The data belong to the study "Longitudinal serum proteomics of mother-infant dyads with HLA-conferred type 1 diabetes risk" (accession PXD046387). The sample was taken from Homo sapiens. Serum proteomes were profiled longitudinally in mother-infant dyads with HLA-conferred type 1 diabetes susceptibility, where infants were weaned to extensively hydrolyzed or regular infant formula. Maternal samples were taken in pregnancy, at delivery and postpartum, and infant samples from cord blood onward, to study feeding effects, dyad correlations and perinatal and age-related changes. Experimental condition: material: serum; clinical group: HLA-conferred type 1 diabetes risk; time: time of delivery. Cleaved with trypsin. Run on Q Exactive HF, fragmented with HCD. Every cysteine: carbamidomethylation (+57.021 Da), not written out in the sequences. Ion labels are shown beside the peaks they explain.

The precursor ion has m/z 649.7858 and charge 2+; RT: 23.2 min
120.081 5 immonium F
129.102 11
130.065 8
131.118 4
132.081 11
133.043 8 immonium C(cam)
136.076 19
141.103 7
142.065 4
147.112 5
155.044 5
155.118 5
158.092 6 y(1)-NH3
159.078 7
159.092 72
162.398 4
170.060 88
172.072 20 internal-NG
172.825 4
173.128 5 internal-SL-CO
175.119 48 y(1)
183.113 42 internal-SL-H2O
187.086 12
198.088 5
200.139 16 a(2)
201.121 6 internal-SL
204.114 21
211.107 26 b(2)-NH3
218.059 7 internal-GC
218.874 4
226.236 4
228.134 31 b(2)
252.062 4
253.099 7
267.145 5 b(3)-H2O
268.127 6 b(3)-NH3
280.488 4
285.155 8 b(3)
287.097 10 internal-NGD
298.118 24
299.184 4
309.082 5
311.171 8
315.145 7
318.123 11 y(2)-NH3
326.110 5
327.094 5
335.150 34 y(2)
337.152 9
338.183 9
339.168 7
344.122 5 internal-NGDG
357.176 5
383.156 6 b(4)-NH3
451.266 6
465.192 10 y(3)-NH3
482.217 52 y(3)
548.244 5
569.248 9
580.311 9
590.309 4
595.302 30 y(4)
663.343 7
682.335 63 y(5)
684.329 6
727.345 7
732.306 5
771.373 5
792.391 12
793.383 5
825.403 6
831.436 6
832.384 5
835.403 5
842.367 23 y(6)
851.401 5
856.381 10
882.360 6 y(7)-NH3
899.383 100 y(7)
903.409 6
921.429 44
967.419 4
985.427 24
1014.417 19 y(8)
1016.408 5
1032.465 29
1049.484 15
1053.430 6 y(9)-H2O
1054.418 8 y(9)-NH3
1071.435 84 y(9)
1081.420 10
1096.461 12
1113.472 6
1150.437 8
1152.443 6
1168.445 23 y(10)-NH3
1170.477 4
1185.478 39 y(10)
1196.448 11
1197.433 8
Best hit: INGDGCSLFCR
Reliability: near certain
Also possible: none
PTMs: only the fixed ones
Elemental formula: C52H83N17O18S2
Calculated monoisotopic mass: 1297.5543 Da
Precursor error: +2.1 ppm
Explained intensity: 52%
Cleavages seen: 10 of 10
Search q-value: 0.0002
Measured neutral mass: 1297.557 Da
Order not shown by the fragments: none
Further peaks fit a co-eluting peptide: WQEEM[Oxidation]ELYR/2 at m/z 650.29, with 315.145 is b(2); 338.183 is y(2); 451.266 is y(3); 580.311 is y(4); 727.345 is y(5); 985.427 is y(7)